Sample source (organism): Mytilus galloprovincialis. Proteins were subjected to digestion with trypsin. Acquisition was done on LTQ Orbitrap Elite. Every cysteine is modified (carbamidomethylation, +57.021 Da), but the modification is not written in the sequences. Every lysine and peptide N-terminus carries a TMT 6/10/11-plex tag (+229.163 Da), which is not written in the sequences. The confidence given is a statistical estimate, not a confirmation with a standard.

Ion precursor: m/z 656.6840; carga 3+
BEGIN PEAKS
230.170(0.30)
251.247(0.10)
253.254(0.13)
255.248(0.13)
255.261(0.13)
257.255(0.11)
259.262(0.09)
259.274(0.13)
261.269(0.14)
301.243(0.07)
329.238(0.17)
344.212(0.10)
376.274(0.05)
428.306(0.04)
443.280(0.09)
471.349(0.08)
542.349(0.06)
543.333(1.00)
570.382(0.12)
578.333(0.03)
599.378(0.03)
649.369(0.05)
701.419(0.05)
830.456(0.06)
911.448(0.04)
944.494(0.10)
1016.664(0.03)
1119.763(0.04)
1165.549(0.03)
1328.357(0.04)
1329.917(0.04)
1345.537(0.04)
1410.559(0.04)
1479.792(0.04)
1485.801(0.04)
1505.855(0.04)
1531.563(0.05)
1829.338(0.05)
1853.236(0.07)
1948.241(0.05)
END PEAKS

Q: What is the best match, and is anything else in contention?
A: VLQMENIMMASDK (confident, 99%)

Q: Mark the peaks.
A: 230.170 cleaved tag, 301.243 a1, 329.238 b1, 376.274 y1, 570.382 b3, 578.333 y3, 649.369 y4, 701.419 b4, 830.456 b5, 911.448 y6, 944.494 b6

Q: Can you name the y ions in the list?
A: y1, y3, y4 and y6.

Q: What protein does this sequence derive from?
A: Importin N-terminal domain-containing protein (MGAL_10B008018, A0A8B6EVV6), residues 677 to 689.

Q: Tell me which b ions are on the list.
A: b1, b3, b4, b5 and b6.